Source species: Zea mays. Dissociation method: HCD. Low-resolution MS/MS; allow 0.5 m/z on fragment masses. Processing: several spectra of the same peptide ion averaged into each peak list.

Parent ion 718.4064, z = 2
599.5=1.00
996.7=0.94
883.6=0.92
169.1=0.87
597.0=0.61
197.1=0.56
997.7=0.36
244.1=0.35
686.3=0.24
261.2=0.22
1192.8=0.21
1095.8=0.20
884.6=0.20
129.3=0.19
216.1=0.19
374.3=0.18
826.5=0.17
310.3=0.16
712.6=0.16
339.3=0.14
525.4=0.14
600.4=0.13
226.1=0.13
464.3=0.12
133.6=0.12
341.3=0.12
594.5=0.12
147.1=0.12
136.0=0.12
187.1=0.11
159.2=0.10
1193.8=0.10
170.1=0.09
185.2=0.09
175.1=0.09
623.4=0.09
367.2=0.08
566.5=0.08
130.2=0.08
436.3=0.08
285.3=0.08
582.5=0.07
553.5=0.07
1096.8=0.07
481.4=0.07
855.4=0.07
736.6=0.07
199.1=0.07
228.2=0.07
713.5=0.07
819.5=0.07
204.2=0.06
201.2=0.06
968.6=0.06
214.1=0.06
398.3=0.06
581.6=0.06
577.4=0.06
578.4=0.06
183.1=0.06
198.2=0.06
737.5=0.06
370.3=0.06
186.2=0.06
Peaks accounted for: 147.1 y1, 159.2 imm W, 187.1 y2-NH3, 204.2 y2, 216.1 a2, 226.1 b2-H2O, 244.1 b2, 261.2 y3, 341.3 b3, 374.3 y4, 525.4 a5, 553.5 b5, 597.0 y12++, 599.5 y6, 600.4 y6 isotope, 712.6 y7, 713.5 y7 isotope, 819.5 b8-H2O, 826.5 y8, 883.6 y9, 884.6 y9 isotope, 996.7 y10, 997.7 y10 isotope, 1095.8 y11, 1096.8 y11 isotope, 1192.8 y12, 1193.8 y12 isotope
Call: GWPVLGNLPQLGGK
Confidence: secure, 99%
Molecular formula: C67H106N18O17 | Monoisotopic mass: 1434.7983 Da | Explained intensity: 61% | Bonds covered: 11 of 13